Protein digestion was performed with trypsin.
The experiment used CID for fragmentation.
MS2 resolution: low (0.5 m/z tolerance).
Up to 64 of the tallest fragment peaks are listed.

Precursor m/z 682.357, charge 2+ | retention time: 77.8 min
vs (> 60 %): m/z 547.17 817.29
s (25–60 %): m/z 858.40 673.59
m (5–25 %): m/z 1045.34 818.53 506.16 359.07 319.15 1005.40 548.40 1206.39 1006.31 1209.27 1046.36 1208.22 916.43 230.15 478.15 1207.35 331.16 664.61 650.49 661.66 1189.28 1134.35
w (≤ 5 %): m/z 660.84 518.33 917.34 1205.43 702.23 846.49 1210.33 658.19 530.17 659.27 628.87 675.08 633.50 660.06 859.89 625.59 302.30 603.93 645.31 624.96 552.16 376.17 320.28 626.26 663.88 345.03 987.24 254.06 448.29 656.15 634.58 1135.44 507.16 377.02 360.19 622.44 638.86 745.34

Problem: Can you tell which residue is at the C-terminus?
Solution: That is arginine (R).

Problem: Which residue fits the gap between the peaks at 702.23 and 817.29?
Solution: The difference is 115.06, which corresponds to aspartate (D), residue mass 115.03.

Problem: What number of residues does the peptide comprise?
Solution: Residue count: 10.

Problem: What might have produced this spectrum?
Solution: (tmt)-EFPVDVEGSR (near certain)

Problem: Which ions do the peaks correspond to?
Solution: {"y5": 547.17, "b5": 817.29, "y8": 858.40, "b7": 1045.34, "b2": 506.16, "b1": 359.07, "y3": 319.15, "y9": 1005.40, "y9 13C": 1006.31, "b7 13C": 1046.36, "b6": 916.43, "a2": 478.15, "a1": 331.16, "b6 13C": 917.34, "b4": 702.23, "y5-NH3": 530.17, "b2 13C": 507.16, "b1 13C": 360.19}

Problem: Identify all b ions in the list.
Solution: b1, b2, b4, b5, b6 and b7.